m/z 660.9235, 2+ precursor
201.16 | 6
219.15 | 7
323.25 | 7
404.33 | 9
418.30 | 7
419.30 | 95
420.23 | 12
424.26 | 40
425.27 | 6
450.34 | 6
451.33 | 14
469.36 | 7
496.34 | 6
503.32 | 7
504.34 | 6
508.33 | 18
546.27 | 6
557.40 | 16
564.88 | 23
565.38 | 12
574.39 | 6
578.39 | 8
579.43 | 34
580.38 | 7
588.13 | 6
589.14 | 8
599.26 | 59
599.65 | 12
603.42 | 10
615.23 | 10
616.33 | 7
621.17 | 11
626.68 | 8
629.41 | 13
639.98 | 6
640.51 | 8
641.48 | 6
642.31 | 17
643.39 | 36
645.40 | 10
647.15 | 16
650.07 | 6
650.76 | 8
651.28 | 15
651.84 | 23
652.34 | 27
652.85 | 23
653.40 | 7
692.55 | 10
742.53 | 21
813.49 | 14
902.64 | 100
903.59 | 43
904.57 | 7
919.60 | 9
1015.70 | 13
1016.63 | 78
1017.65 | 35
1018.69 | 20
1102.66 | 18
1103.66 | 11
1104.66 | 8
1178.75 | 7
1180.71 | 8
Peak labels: 419.30 = b1; 420.23 = b1 isotope; 451.33 = y1; 508.33 = y2; 579.43 = y3; 580.38 = y3 isotope; 629.41 = b3; 651.84 = prec-H2O++; 692.55 = y4; 742.53 = b4; 813.49 = b5; 902.64 = y6; 903.59 = y6 isotope
Suggested sequence: [iTRAQ8plex]-NPLIAGK[iTRAQ8plex]
Probability correct: 90%
Other candidates: none found
PTMs: an iTRAQ 8-plex tag on the N-terminus and an iTRAQ 8-plex tag on K7 | Molecular formula: C46[13C]14H105N15[15N]2O15 | Theoretical neutral mass: 1319.8386 Da | Precursor error: -4.7 ppm | Bonds covered: 5 of 6 | Protein match: Small nuclear ribonucleoprotein Sm D2 (Snrpd2, B5DES0) | Position in protein: 112-118 | Neutral mass: 1319.832 Da | Order not shown by the fragments: P2-L3

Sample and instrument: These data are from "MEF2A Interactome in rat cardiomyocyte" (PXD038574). The sample was obtained from Rattus norvegicus. Sample conditions: strain: Sprague Dawley; material: primary neonatal cardiomyocytes; treatment: anti-Flag immunoprecipitation; medium: DMEM/F12 with 10% fetal bovine serum; mixed conditions: 3 Flag-MEF2A transfected and 3 non-transfected control IPs. Enzymatic digestion was performed using trypsin. Data were collected with CID fragmentation on Orbitrap Fusion. The fragment scans are low resolution (about ±0.5 m/z).